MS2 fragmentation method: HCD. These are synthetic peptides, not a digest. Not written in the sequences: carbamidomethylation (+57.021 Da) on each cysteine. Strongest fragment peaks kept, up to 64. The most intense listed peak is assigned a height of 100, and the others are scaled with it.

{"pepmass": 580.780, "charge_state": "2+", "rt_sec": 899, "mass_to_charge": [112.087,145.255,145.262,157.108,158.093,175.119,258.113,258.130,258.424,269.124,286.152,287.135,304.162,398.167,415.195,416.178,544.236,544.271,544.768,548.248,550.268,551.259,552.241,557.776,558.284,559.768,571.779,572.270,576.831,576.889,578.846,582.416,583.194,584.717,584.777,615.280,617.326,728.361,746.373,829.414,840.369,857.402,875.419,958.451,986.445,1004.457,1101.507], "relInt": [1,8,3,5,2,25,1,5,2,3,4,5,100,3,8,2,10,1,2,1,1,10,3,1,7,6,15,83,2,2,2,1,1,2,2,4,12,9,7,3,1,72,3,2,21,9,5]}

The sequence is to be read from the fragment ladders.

Precursor m/z 580.780 at 2+ works out to 1159.545 Da neutral mass.

Series: y; read from: C-terminus; start: water plus a proton (19.018):
y1 175.119: +156.101 = R
y2 304.162: +129.043 = E
y? 617.326: +313.164 = unidentified residues
y? 746.373: +129.047 = E
y? 875.419: +129.046 = E
y? 1004.457: +129.038 = E
How far from the last y ion to MH+? 156.10 = R

b ladder from the N-terminus, baseline proton = 1.007:
b2 286.152: +285.145 = possibly E + R, or V + W (order not shown)
b3 415.195: +129.043 = E
b4 544.236: +129.041 = E
b5 615.280: +71.044 = A
b6 728.361: +113.081 = L/I
b7 857.402: +129.041 = E
b8 986.445: +129.043 = E
MH+ minus water minus the last b ion: 156.10 = R

The matching peptide is REEEALEER; 1159.547 Da is its calculated mass. Caveat: nothing in these steps tells L from I.

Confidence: very high, 99%
Assignments: 112.09 (R-NH3 immonium); 157.11 (y1-H2O); 158.09 (y1-NH3); 175.12 (y1); 269.12 (b2-NH3); 286.15 (b2); 287.14 (y2-NH3); 304.16 (y2); 398.17 (b3-NH3); 415.20 (b3); 416.18 (y3-NH3); 544.24 (b4); 571.78 (parent-H2O²⁺); 572.27 (parent-NH3²⁺); 615.28 (b5); 617.33 (y5); 728.36 (b6); 746.37 (y6); 840.37 (b7-NH3); 857.40 (b7); 875.42 (y7); 958.45 (a8); 986.45 (b8); 1004.46 (y8)